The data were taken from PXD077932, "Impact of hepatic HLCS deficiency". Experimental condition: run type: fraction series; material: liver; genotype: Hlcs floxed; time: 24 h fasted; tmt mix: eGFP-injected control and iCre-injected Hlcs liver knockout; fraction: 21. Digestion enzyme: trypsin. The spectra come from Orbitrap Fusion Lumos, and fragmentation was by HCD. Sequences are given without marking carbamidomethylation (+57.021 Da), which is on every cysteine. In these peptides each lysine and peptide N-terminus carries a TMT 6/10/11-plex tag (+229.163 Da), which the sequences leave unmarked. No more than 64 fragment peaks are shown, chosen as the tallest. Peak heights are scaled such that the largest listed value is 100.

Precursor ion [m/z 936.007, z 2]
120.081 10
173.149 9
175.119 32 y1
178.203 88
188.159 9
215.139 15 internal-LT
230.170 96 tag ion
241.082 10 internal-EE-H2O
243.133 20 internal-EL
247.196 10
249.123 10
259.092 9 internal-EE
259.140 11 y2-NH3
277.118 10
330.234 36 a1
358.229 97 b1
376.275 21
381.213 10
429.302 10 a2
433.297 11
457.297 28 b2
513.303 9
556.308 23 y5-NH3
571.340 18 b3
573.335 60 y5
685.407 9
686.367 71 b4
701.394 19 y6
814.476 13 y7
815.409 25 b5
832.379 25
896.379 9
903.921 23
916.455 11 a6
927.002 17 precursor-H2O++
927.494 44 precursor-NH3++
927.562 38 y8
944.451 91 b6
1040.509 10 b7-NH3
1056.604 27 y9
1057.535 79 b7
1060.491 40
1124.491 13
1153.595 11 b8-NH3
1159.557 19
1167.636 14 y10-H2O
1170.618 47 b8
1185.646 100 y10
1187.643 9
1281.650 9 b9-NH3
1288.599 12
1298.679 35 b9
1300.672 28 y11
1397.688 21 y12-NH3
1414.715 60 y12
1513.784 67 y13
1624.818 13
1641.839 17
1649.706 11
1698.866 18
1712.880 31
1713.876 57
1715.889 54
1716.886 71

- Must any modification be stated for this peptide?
  None.

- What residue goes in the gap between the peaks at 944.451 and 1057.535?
  The spacing comes out at 113.084. That corresponds to leucine or isoleucine (L/I), residue mass 113.084.

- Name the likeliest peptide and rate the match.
  QVNDEELLQPSLTR - 99%

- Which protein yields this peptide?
  Syntaxin-17 (Stx17, Q9D0I4), residues 119 to 132.